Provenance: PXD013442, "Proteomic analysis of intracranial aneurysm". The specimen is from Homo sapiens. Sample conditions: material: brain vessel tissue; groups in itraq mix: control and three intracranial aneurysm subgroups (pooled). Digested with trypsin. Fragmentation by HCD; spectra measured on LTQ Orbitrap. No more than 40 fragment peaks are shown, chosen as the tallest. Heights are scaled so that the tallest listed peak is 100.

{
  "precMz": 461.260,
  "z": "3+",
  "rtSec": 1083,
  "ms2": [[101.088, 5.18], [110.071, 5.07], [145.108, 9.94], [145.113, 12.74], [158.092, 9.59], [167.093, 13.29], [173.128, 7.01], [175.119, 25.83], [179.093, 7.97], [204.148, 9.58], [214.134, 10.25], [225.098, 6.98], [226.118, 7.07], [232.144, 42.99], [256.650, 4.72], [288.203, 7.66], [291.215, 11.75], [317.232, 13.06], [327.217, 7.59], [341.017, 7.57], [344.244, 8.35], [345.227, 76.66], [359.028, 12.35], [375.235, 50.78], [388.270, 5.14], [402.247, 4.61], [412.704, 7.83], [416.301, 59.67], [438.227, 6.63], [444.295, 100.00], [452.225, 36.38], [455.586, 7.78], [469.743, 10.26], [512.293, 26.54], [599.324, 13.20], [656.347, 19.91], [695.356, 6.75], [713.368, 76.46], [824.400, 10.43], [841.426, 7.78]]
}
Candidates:
1. (itraq4)-SIVPQGGSHSLR [almost certain]
Modified residues: an iTRAQ 4-plex tag on the N-terminus | Formula: C56[13C]3H100N19[15N]O18 | Calculated mass: 1380.7595 Da | Matched intensity: 81% | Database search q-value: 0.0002 | Protein match: Basement membrane-specific heparan sulfate proteoglycan core protein (HSPG2, P98160) | Residues: 1686-1697 | Organism: Homo sapiens | Precursor neutral mass: 1380.758 Da | Stretches of unproven order: none
Assignments: 110.071 (Imm-H); 145.108 (whole tag); 158.092 (y1-17); 175.119 (y1); 204.148 (a1); 225.098 (int. SH); 226.118 (int. PQ); 232.144 (b1); 256.650 (y4^2+); 288.203 (y2); 317.232 (a2); 327.217 (b2-18); 345.227 (b2); 375.235 (y3); 412.704 (y8-17^2+); 416.301 (a3); 444.295 (b3); 455.586 (prec-17^3+); 469.743 (y9^2+); 512.293 (y4); 599.324 (y5); 656.347 (y6); 695.356 (y7-18); 713.368 (y7); 824.400 (y8-17); 841.426 (y8)